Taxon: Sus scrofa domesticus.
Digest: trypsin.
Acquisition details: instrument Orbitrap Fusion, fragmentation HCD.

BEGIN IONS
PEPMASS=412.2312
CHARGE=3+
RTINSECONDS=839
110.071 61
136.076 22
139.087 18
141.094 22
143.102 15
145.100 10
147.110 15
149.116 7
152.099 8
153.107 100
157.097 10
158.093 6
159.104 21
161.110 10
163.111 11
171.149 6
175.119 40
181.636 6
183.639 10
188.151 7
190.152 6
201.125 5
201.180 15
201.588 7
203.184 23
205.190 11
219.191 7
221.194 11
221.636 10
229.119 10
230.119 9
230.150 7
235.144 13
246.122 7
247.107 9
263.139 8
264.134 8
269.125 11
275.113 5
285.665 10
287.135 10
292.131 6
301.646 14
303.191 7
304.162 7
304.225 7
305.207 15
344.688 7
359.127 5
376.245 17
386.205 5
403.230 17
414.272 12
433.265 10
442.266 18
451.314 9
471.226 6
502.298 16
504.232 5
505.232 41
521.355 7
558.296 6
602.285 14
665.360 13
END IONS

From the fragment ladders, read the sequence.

The precursor ion at m/z 412.2312 carries charge 3+, so its neutral mass is 1233.672 Da.

Beginning at water plus a proton (19.018), read the y ions from the C-terminus:
y1 175.119: +156.101 = R
y2 304.162: +129.043 = E
y3 403.230: +99.068 = V
y4 502.298: +99.068 = V
y5 665.360: +163.062 = Y
What remains between the final y ion and the whole peptide (MH+)? 569.32 = perhaps H + Q, after taking off the terminal +304.21 (order unknown)

What the steps support is {569.32}YVVER; they leave the rest open.

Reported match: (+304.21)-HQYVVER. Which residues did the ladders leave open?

(+304.21)-HQ accounts for the 569.32 gap (calc. 569.323).
Total: 1233.677 Da calculated, 1233.672 Da from the precursor.

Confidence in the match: 99%
Matched peaks:
| m/z | ion |
|---|---|
| 110.071 | immonium H |
| 136.076 | immonium Y |
| 158.093 | y1-NH3+ |
| 175.119 | y1+ |
| 221.636 | b1++ |
| 285.665 | b2++ |
| 287.135 | y2-NH3+ |
| 304.162 | y2+ |
| 386.205 | y3-NH3+ |
| 403.230 | y3+ |
| 414.272 | a1+ |
| 442.266 | b1+ |
| 502.298 | y4+ |
| 665.360 | y5+ |